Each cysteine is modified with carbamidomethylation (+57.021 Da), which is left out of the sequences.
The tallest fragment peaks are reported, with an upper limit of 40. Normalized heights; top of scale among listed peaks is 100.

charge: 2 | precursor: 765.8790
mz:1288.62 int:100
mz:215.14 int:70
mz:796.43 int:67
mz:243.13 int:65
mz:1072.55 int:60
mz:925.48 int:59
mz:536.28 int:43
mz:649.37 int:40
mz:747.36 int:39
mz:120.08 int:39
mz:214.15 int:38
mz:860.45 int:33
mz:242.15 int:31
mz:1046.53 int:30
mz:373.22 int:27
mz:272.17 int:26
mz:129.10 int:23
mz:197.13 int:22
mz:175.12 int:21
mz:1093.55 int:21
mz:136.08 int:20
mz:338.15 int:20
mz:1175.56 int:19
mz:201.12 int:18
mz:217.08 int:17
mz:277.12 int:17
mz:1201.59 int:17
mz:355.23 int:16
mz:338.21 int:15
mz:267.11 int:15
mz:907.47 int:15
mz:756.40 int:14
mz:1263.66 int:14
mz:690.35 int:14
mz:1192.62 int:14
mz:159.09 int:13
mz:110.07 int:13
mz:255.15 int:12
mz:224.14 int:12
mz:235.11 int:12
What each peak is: 175.12 = y1, 272.17 = y2, 373.22 = y3, 536.28 = y4, 649.37 = y5, 796.43 = y6, 925.48 = y7, 1072.55 = y8, 1201.59 = y9, 1288.62 = y10, 243.13 = b2, 255.15 = y2-17, 907.47 = y7-18, 215.14 = a2, 217.08 = internal ES, 277.12 = internal EF, 120.08 = F immonium, 136.08 = Y immonium
Candidate sequences:
1. LESEFEFIYTPR (confidence 99%)
Mods: none
Precursor mass error: +2.1 ppm
Intensity explained: 62%
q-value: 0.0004
Order not fixed by the main ion series: L1-E2

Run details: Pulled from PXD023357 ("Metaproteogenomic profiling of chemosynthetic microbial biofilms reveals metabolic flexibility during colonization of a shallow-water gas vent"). Peptides were generated by digestion with trypsin.